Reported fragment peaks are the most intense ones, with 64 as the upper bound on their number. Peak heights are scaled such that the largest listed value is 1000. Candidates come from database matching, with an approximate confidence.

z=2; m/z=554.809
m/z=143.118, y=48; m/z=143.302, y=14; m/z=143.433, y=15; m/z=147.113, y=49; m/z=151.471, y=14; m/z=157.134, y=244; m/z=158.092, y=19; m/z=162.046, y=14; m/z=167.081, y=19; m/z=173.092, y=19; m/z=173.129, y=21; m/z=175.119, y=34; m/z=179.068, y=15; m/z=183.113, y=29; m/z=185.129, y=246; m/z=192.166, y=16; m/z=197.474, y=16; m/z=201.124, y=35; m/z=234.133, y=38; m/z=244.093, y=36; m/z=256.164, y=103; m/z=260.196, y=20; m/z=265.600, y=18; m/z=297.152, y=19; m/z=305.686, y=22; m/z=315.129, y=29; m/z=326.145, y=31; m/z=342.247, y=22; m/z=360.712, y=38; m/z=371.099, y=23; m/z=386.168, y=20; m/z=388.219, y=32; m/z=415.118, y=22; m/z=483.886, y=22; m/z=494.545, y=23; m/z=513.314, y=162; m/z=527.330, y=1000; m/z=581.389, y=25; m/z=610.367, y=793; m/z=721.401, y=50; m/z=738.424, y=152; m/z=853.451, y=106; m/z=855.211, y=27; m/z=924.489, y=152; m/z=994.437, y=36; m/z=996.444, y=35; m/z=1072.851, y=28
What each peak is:
175.119	y1
513.314	y5
610.367	y6
305.686	y6^2
738.424	y7
853.451	y8
924.489	y9
185.129	b2
256.164	b3
158.092	y1-NH3
721.401	y7-NH3
157.134	a2
244.093	internal-DQ
315.129	internal-ADQ
Hits:
1) ALADQPPGALR | 99%
Intensity explained: 54%
Backbone bonds with an ion: 6 of 10
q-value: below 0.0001
Precursor neutral mass: 1107.603 Da
Stretches of unproven order: A1-L2, P7-L10

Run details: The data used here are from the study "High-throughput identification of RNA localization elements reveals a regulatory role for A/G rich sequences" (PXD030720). Sampled organism(s): Mus musculus. Sample details: material: RNA pull-down eluate from differentiated neuronal cell lysate; extract: desthiobiotinylated RNA affinity purification. Protein cleavage by trypsin. Instrument = Q Exactive HF. Charge deconvolution was applied to those fragments whose charge was readable.